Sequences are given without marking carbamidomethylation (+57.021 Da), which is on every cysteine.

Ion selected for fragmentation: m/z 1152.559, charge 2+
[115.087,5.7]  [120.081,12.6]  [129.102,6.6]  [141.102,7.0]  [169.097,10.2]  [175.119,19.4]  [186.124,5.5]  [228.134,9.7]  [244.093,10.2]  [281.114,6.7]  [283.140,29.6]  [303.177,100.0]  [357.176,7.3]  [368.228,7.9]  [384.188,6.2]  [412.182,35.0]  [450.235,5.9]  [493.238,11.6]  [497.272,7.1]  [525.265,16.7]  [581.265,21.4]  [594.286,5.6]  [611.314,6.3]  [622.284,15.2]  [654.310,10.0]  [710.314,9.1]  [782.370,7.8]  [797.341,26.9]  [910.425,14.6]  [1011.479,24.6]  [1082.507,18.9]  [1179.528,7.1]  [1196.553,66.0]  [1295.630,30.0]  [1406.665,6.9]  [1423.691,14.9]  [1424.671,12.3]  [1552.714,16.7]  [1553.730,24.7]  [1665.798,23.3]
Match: GGLPANELEQVNATLSEYDQR
P(correct): 0.99
Modified residues: none
Molecular formula: C97H154N28O37
Theoretical neutral mass: 2303.1030 Da
Backbone bonds with an ion: 14 of 20
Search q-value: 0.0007
Precursor neutral mass: 2303.103 Da
Peak assignments: PA-CO internal 141.102, PA internal 169.097, y1 175.119, b3 228.134, NE internal 244.093, PAN internal 283.140, y2 303.177, NEL internal 357.176, PANE internal 412.182, b6-NH3 493.238, PANEL internal 525.265, y4 581.265, b7-NH3 622.284, PANELE internal 654.310, y5 710.314, y6 797.341, y7 910.425, y8 1011.479, y9 1082.507, y10-NH3 1179.528, y10 1196.553, y11 1295.630, y12-NH3 1406.665, y12 1423.691, y13 1552.714, y13+i 1553.730, y14 1665.798

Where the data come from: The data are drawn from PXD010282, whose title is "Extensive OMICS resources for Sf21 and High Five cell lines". Organisms in this study: Spodoptera frugiperda and Trichoplusia ni. Sample details: strain: Sf21; material: cells; extract: tryptic peptides, high pH reversed-phase prefractionated; method: MaxQuant Andromeda peak list, HCD FTMS. Digestion protease: trypsin. Note that fragments of known charge are reported as if singly charged.